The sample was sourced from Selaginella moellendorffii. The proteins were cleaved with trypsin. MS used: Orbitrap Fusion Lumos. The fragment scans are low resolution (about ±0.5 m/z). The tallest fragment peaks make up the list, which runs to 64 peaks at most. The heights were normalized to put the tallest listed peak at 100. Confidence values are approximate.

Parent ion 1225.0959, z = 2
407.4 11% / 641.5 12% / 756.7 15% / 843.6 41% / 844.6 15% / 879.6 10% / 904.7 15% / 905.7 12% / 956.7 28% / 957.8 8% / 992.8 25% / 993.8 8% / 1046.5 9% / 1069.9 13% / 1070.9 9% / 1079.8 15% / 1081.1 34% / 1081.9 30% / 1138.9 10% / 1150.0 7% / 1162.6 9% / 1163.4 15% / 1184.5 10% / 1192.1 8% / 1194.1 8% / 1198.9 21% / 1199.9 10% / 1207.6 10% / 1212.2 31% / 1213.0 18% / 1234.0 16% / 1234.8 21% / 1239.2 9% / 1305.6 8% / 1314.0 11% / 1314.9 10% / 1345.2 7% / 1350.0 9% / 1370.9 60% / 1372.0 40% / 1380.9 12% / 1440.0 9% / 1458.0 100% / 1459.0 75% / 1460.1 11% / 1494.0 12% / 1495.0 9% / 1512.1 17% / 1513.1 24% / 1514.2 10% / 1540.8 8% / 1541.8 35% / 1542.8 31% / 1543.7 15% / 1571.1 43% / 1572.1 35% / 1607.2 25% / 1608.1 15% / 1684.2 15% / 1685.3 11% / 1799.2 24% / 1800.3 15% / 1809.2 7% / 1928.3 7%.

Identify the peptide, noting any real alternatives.
M[+15.9949]LVYQDLLSGDELLSDSFPYK
Match confidence: 99%
Competing matches: nothing close

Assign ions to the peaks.
1458.0 = y13; 1459.0 = y13 isotope; 1370.9 = y12; 1571.1 = y14; 843.6 = y7; 1372.0 = y12 isotope; 1572.1 = y14 isotope; 956.7 = y8; 992.8 = b8; 1607.2 = b14; 1799.2 = y16; 1198.9 = y10; 1234.8 = b11-NH3; 756.7 = y6; 844.6 = y7 isotope; 1800.3 = y16 isotope; 1608.1 = b14 isotope; 1684.2 = y15; 1079.8 = b9; 1069.9 = y9; 1494.0 = b13; 1380.9 = b12; 641.5 = y5; 1685.3 = y15 isotope; 407.4 = y3; 1314.0 = y11; 1199.9 = y10 isotope; 879.6 = b7; 1314.9 = y11 isotope; 1495.0 = b13 isotope; 1070.9 = y9 isotope; 957.8 = y8 isotope; 993.8 = b8 isotope; 1809.2 = b16

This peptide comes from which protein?
TCTP domain-containing protein (SELMODRAFT_161252, D8SHD6), residues 1 to 21.